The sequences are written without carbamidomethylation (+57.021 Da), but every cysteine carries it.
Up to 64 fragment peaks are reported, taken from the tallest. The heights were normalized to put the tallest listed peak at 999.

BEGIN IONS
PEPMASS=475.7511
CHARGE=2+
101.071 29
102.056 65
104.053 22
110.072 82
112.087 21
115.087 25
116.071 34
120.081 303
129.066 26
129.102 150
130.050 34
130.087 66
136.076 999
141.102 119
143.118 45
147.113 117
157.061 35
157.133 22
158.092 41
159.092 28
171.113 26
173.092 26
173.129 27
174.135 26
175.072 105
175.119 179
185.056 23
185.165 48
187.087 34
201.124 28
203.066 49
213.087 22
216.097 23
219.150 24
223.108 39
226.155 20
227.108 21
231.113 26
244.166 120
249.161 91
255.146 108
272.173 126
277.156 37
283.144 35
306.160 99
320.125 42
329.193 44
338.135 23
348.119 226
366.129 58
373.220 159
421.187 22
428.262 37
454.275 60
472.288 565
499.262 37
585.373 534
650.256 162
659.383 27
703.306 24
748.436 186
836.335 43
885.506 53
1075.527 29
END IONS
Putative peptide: DSYLVTPR (confidence 0.99)
Chemical formula: C42H67N11O14
Explained intensity: 61%
Backbone bonds with an ion: 6 of 7
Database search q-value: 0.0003
Protein's organism: Trypanosoma brucei
Order taken from the database: D1-S2
Peak annotations: 112.087 -> imm R-NH3, 136.076 -> imm Y, 158.092 -> y1-NH3, 173.129 -> VT-CO internal, 175.072 -> a2, 175.119 -> y1, 185.056 -> b2-H2O, 201.124 -> VT internal, 203.066 -> b2, 249.161 -> YL-CO internal, 255.146 -> y2-NH3, 272.173 -> y2, 277.156 -> YL internal, 338.135 -> a3, 348.119 -> b3-H2O, 366.129 -> b3, 373.220 -> y3, 454.275 -> y4-H2O, 472.288 -> y4, 585.373 -> y5, 748.436 -> y6

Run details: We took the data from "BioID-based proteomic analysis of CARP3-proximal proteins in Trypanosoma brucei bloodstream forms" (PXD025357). The sample derives from Trypanosoma brucei. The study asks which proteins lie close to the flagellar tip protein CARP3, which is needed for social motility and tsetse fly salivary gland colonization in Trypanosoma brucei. enzyme=trypsin. Mass spectrometer: Q Exactive. Processing: isotope clusters collapsed and converted to charge 1; other peaks left as measured.